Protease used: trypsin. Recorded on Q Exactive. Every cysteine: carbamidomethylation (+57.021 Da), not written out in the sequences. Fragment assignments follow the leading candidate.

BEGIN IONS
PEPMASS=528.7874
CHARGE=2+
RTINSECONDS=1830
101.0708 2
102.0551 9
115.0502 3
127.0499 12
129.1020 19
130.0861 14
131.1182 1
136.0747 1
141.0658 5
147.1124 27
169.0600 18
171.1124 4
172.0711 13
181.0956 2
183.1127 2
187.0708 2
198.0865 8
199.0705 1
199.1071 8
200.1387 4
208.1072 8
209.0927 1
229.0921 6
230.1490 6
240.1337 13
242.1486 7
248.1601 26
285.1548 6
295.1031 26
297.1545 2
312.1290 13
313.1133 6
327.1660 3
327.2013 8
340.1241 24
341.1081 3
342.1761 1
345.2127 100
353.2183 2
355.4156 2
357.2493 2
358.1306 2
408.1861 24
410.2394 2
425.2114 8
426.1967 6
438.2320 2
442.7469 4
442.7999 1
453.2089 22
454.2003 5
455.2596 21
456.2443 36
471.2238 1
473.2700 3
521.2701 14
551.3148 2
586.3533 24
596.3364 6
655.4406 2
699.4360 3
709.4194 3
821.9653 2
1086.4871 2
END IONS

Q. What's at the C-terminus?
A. K = lysine.

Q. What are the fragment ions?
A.
- y(1) +K, 147.1124
- y(2) +T, 248.1601
- y(3) +P, 345.2127
- y(4) +Q, 473.2700
- y(5) +I, 586.3533
- y(6) +I, 699.4360
- b(2) +EG, 187.0708
- b(4) +GN, 358.1306
- b(5) +I, 471.2238
- y(1)-H2O, 129.1020
- y(1)-NH3, 130.0861
- y(2)-H2O, 230.1490
- y(3)-H2O, 327.2013
- y(4)-H2O, 455.2596
- y(4)-NH3, 456.2443
- b(2)-H2O, 169.0600
- b(4)-H2O, 340.1241
- b(4)-NH3, 341.1081
- b(5)-H2O, 453.2089
- a(1), 102.0551
- int(GG), 115.0502
- int(PT-CO), 171.1124
- int(GN), 172.0711
- int(PT-H2O), 181.0956
- int(PT), 199.1071
- int(GGN), 229.0921
- int(IQ), 242.1486
- int(GNI), 285.1548
- int(QPT), 327.1660
- int(GGNI), 342.1761
- Imm-Q, 101.0708

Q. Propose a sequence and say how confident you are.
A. EGGNIIQPTK
Match probability: 0.99

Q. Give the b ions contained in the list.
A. b2, b4 and b5.

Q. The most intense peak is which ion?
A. Ion y(3) is the peak at m/z 345.2127: the last 3 residues (PTK), charge 1+.

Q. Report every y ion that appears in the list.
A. y1, y2, y3, y4, y5 and y6.

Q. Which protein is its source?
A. ABC transporter substrate-binding protein (FUT82_02930, A0AAE6IRP3, Treponema phagedenis), residues 351 to 360 (not unique: other genes encoding it, 1).